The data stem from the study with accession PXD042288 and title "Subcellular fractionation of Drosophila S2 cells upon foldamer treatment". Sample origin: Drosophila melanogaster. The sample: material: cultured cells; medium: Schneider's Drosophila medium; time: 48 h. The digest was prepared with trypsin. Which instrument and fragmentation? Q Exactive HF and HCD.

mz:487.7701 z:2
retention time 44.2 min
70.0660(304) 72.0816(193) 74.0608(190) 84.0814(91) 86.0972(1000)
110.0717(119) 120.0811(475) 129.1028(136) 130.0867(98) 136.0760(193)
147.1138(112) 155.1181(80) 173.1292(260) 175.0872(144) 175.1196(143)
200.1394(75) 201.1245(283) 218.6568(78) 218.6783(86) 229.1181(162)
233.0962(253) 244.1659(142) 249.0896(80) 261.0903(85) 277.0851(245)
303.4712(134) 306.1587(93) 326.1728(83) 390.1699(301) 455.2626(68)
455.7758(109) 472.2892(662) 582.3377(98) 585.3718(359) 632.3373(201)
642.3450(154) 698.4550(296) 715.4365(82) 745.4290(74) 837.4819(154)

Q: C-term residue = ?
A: Arginine, symbol R.

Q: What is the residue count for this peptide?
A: A total of 8 residues.

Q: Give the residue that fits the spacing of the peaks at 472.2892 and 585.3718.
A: gap=113.0826; residue=leucine or isoleucine (L/I); residue mass=113.0841

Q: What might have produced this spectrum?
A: M[Oxidation]ELLPSIR
Estimated confidence: 0.95
Also possible: n/a

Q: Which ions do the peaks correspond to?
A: P immonium at 70.0660, L/I immonium at 86.0972, int SI-CO at 173.1292, y1 at 175.1196, int SI at 201.1245, a2 at 249.0896, b2 at 277.0851, b3-CH4SO at 326.1728, b3 at 390.1699, y4-NH3 at 455.2626, y4 at 472.2892, y5 at 585.3718, y6 at 698.4550